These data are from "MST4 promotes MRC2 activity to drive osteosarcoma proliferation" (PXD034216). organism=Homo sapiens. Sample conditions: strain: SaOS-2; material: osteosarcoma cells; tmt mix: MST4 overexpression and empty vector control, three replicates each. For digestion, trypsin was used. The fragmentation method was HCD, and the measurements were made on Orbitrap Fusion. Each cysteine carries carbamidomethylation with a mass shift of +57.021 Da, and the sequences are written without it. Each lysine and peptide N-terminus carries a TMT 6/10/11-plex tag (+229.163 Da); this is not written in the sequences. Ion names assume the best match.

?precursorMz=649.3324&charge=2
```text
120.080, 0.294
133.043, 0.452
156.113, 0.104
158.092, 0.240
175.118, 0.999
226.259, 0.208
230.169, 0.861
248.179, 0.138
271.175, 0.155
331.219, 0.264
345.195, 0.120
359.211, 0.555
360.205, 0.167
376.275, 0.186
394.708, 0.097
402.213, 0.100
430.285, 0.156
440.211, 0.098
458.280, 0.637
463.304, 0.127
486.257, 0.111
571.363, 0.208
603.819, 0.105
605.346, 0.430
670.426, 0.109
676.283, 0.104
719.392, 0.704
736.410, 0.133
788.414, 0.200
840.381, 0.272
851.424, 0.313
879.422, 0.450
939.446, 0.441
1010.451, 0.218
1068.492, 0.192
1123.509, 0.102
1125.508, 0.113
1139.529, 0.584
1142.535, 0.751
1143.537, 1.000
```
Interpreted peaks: immonium F 120.080, immonium C(cam) 133.043, y(1)-NH3 158.092, y(1) 175.118, cleaved tag 230.169, y(2)-NH3 271.175, a(1) 331.219, b(1) 359.211, y(3)-NH3 402.213, a(2) 430.285, b(2) 458.280, b(3) 605.346, y(5)-NH3 676.283, b(4) 719.392, y(6) 840.381, a(5) 851.424, b(5) 879.422, y(7) 939.446, b(6) 1010.451
Proposed peptide: EVFNCMLR - 99%
Mods: only the fixed ones
Elemental formula: C53[13C]4H93N14[15N]O15S2
Calculated monoisotopic mass: 1296.6522 Da
Intensity explained: 61%
Backbone bonds with an ion: 7 of 7
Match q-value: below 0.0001
Stretches of unproven order: none